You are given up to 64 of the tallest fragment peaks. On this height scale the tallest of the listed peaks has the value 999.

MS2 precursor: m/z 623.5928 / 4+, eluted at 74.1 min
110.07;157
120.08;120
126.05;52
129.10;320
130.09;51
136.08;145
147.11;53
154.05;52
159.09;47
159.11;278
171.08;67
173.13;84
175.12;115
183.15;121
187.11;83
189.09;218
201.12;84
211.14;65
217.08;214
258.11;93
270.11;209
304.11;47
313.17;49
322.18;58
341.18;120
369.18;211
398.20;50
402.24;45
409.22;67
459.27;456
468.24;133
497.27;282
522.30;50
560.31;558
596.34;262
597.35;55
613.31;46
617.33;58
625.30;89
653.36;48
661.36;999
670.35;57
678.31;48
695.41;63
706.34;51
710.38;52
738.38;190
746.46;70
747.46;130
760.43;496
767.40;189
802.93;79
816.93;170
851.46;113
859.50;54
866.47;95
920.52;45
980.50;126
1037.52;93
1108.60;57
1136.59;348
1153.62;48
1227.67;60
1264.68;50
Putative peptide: SESIAHILEGVKPGDVVVTTGQVR 99%
Mods: none | Formula: C108H183N31O36 | Calculated mass: 2490.3442 Da | Precursor mass error: -0.8 ppm | Explained intensity: 63% | Cleavages seen: 16 of 23 | Stretches of unproven order: S1-E2, I4-I7, P13-D15, Q22-V23
Explained peaks:
110.07,immonium H
173.13,SI-CO internal
175.12,y1
189.09,a2
201.12,SI internal
217.08,b2
270.11,PGD internal
304.11,b3
369.18,PGDV internal
398.20,KPGD internal
402.24,y3
459.27,y4
468.24,PGDVV internal
560.31,y5
661.36,y6
710.38,a7
738.38,b7
760.43,y7
767.40,b15²⁺
816.93,b16²⁺
851.46,b8
859.50,y8
866.47,b17²⁺
980.50,b9
1037.52,b10
1108.60,a11
1136.59,b11
1227.67,y12
1264.68,b12

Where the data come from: Material from Vibrio cholerae O1 biovar El Tor str. N16961 was analysed. Recorded for this sample: material: cell lysate immunoprecipitate; genotype: wild type with SPA-tagged vcdP over-expression plasmid; treatment: anti-FLAG pull-down; medium: LB; time: mid-log phase. The peptides come from proteins digested with trypsin. The instrument in this experiment was Q Exactive Plus; ions were fragmented by HCD.